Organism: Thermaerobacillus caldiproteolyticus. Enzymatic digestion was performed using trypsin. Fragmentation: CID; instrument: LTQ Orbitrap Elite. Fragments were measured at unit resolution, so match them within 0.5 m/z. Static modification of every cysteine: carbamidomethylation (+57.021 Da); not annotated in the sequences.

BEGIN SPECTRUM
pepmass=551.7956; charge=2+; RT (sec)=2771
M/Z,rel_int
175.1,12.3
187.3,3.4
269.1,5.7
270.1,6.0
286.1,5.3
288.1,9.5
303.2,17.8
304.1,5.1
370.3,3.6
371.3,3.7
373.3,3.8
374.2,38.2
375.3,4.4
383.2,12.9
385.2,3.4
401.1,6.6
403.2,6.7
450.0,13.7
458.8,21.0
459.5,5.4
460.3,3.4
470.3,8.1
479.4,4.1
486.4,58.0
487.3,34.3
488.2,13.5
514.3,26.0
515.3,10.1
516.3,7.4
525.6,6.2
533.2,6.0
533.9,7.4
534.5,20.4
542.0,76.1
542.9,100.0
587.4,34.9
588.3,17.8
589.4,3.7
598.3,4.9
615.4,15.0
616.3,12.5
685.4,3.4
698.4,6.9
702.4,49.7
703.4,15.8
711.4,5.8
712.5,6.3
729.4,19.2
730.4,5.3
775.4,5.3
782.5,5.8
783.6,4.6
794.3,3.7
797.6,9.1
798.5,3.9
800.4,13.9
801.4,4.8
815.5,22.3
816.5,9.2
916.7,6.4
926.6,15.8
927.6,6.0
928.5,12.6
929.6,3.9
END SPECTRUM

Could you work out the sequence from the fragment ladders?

The precursor is at m/z 551.7956, its charge is 2+, and its neutral mass is 1101.577 Da.

We read the y series from the C-terminus, starting from water plus a proton (19.018):
y1 175.1: +156.1 = R
y2 303.2: +128.1 = K/Q
y3 374.2: +71.0 = A
y5 615.4: +241.2 = possibly K/Q + L/I
y6 702.4: +87.0 = S
y7 815.5: +113.1 = L/I
y8 916.7: +101.2 = T
Taking the last y ion from MH+ leaves 185.9 = possibly W, or A + D, or E + G, or S + V

b fragments, read from the N-terminus, starting with one proton (1.007):
b? 288.1: +287.1 = possibly M + R, or T + W
b? 401.1: +113.0 = L/I
b? 616.3: +215.2 = possibly K/Q + S, or N + T
b? 729.4: +113.1 = L/I
b? 800.4: +71.0 = A
b? 928.5: +128.1 = K/Q
Whole peptide (MH+, less water) minus the last b ion: 156.1 = R

Between the cleavages of b 616.3 and y 615.4, by the precursor mass: 128.1 = K/Q

Sequence with mass gaps: <185.9>TLS(K/Q)LA(K/Q)R. Each L may be isoleucine.

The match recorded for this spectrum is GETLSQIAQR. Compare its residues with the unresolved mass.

Gap 185.9 -> GE (186.064)
The whole peptide comes to 1101.578 Da, against 1101.577 measured.

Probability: 99%
Fragment ions: y1 at 175.1 | b3-H2O at 270.1 | b3 at 288.1 | y2 at 303.2 | a4 at 373.3 | y3 at 374.2 | y3 iso1 at 375.3 | b4-H2O at 383.2 | b4 at 401.1 | y8-H2O++ at 450.0 | y8++ at 458.8 | b5-H2O or y4-NH3 at 470.3 | y9-H2O++ at 514.3 | prec-H2O++ at 542.9 | y5 at 615.4 | b6 at 616.3 | y6-NH3 at 685.4 | y6 at 702.4 | y6 iso1 at 703.4 | b7-H2O at 711.4 | b7-NH3 at 712.5 | b7 at 729.4 | b7 iso1 at 730.4 | b8-H2O at 782.5 | y7-H2O at 797.6 | b8 at 800.4 | b8 iso1 at 801.4 | y7 at 815.5 | y7 iso1 at 816.5 | y8 at 916.7 | b9 at 928.5 | b9 iso1 at 929.6